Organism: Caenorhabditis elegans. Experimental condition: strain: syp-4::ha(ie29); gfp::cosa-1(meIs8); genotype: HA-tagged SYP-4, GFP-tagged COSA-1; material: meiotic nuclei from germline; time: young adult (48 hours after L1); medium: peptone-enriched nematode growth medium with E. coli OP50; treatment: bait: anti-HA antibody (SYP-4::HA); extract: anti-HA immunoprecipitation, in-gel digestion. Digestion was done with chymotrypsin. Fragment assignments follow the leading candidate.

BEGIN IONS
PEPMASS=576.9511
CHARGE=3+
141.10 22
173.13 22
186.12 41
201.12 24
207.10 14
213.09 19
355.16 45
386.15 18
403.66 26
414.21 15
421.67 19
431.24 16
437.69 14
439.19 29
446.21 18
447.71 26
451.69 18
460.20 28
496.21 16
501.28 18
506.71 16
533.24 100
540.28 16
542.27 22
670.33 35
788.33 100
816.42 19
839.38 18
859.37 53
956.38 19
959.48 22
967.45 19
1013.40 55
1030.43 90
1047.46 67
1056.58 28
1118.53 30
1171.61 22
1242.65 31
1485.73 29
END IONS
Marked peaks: none made
Putative IDs: unidentified